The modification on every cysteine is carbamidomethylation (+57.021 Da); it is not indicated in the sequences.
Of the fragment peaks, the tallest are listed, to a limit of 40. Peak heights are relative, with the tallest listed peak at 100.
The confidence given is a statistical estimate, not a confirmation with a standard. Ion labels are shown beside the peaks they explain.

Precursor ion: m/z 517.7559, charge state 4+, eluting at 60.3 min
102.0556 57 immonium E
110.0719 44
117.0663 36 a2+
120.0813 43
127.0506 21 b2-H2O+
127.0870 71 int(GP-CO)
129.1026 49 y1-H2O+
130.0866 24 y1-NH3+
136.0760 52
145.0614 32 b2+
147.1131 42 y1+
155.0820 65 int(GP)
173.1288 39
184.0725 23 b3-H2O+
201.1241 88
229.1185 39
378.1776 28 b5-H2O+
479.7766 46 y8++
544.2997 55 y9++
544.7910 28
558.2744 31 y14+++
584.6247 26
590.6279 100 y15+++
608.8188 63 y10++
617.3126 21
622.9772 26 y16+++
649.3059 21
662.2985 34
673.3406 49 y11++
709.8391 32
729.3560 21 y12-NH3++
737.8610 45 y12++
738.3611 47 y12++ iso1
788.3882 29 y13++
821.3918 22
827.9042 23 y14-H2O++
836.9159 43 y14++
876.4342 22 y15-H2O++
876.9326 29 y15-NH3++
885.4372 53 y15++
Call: GSGPPPTEEEEGERALREK
Est. probability: 99%
Mods: none
Precursor mass error: +3.7 ppm
Explained intensity: 70%
Cleavages seen: 11 of 18
From protein: Zinc finger CCCH domain-containing protein 4 (ZC3H4, Q9UPT8)
Protein positions: 917-935
Measured neutral mass: 2066.994 Da
Residues the ladder does not order: G1-S2, G12-E18

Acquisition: Source species: Homo sapiens. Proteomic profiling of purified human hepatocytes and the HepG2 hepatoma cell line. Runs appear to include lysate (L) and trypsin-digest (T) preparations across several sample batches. The sample: method: Q Exactive, LC-MS/MS. The protease here was trypsin. Fragmentation = HCD.